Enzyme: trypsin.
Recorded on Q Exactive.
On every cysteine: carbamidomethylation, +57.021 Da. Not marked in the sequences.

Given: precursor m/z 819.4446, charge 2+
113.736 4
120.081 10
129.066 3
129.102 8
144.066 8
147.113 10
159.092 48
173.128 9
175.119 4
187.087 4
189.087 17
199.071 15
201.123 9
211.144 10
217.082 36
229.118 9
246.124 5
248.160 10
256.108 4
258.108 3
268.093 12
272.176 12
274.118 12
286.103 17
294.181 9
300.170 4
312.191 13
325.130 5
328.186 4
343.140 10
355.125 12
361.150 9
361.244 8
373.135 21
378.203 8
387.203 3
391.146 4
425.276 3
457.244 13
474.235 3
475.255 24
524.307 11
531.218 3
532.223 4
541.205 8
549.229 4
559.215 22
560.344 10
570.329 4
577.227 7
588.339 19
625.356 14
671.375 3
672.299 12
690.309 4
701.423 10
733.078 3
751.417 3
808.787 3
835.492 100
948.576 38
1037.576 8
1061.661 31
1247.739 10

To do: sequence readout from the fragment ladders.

The precursor's neutral mass is 1636.875 Da, given m/z 819.4446 and charge 2+.

Reading the y ions from the C-terminus, with water plus a proton (19.018) as the start:
y1 147.113: +128.095 = K
y2 248.160: +101.047 = T
y3 361.244: +113.084 = L/I
y4 524.307: +163.063 = Y
y5 625.356: +101.049 = T
y7 835.492: +210.136 = maybe L/I + P; order not shown
y8 948.576: +113.084 = L/I
y9 1061.661: +113.085 = L/I
y10 1247.739: +186.078 = W
From the final y ion to the full peptide (MH+): 390.14 = an unresolved gap

Series: b; read from: N-terminus; start: a proton (1.007):
b2 217.082: +216.075 = maybe D + T, or E + S; order not shown
b4 391.146: +174.064 = a gap consistent with S + S
b5 577.227: +186.081 = W
b6 690.309: +113.082 = L/I

Together the steps give <gap 216.075><gap 174.064>WLL<gap 210.136>TYLTK, with each open stretch written as its mass. L is written for L/I.

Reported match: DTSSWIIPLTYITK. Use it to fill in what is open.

216.075 Da is DT, whose residues add up to 216.075.
174.064 Da is SS, whose residues add up to 174.064.
210.136 Da is PL, whose residues add up to 210.137.
Calculated mass 1636.871 Da; observed 1636.875 Da.

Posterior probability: 0.99
Identified fragments:
- 129.102: y1-H2O
- 147.113: y1
- 159.092: imm W
- 189.087: a2
- 199.071: b2-H2O
- 211.144: int. IP
- 217.082: b2
- 246.124: int. SW-CO
- 248.160: y2
- 256.108: int. SW-H2O
- 272.176: int. WI-CO
- 274.118: int. SW
- 286.103: b3-H2O
- 294.181: int. PLT-H2O
- 300.170: int. WI
- 312.191: int. PLT
- 343.140: int. SSW-H2O
- 361.150: int. SSW
- 361.244: y3
- 373.135: b4-H2O
- 378.203: int. LTY
- 387.203: int. SWI
- 391.146: b4
- 425.276: int. IPLT
- 474.235: int. SSWI
- 475.255: int. PLTY
- 524.307: y4
- 549.229: a5
- 559.215: b5-H2O
- 577.227: b5
- 588.339: int. PLTYI
- 625.356: y5
- 672.299: b6-H2O
- 690.309: b6
- 835.492: y7
- 948.576: y8
- 1061.661: y9
- 1247.739: y10